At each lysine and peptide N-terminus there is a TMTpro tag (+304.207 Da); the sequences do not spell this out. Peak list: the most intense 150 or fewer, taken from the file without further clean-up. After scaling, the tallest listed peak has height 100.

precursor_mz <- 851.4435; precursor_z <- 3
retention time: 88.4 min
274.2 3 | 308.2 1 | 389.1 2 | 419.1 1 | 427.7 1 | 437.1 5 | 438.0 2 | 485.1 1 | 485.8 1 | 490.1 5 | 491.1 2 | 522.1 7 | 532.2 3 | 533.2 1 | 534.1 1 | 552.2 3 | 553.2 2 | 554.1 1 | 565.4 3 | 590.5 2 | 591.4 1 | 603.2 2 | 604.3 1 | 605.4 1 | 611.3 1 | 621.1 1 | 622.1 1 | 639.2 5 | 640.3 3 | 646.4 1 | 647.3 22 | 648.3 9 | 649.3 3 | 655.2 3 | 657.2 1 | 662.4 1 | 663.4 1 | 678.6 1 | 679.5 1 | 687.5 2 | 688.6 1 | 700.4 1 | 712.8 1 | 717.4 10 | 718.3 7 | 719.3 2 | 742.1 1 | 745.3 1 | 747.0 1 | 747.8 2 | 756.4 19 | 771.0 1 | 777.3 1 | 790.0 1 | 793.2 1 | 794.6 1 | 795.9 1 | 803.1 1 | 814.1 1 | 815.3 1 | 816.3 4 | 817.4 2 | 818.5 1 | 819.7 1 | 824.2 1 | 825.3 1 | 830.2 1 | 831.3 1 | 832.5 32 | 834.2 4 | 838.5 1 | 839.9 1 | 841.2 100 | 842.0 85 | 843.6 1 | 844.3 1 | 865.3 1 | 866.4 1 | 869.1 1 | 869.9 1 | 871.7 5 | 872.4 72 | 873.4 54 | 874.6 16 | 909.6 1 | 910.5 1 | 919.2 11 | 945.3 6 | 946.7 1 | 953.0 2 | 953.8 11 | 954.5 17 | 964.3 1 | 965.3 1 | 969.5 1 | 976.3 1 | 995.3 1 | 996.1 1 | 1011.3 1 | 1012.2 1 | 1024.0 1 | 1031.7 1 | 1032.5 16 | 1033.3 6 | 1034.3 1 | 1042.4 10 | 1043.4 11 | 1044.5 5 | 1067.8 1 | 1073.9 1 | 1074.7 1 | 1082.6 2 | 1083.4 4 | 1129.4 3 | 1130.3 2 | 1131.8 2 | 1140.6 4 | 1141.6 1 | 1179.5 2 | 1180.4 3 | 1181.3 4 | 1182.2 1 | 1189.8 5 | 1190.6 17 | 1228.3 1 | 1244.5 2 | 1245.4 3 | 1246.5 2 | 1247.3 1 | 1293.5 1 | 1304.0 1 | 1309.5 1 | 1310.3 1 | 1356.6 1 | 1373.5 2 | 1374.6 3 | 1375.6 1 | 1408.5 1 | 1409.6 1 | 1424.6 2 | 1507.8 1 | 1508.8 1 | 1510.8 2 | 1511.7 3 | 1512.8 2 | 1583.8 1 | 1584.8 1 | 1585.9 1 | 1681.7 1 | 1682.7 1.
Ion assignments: 841.2 (y15++), 872.4 (b5), 647.3 (b3), 953.8 (y17++), 1042.4 (y9), 717.4 (y6), 648.3 (b3 isotope), 490.1 (y4), 816.3 (y7), 274.2 (y2), 532.2 (b2), 1129.4 (y10), 565.4 (y10++), 603.2 (y5), 1244.5 (y11), 687.5 (y12++), 1179.5 (b8), 817.4 (y7 isotope), 1130.3 (y10 isotope), 604.3 (y5 isotope), 533.2 (b2 isotope)
Proposed peptide: NLDPQPPIEDSPEVNITDVR
Confidence in the match: 0.99
Mods: only the fixed ones; Chemical formula: C104[13C]7H179N27[15N]2O39; Error: -0.1 ppm; Bond coverage: 12 of 19; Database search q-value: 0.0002; Source protein: Transketolase-like protein 1 (TKTL1, P51854); Protein positions: 257-276; Neutral mass: 2551.309 Da

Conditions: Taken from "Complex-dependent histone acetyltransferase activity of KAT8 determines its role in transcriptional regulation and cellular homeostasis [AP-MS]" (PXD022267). The sample analysed here came from Homo sapiens. Sample details: strain: THP-1; material: cells, anti-FLAG immunoprecipitate; treatment: anti-FLAG pull-down; mixed bait: parental, FLAG-KANSL2, FLAG-KANSL3, FLAG-KAT8. The digest was prepared with trypsin. How were the spectra acquired? On Orbitrap Fusion Lumos, using CID. MS2 resolution: low (0.5 m/z tolerance).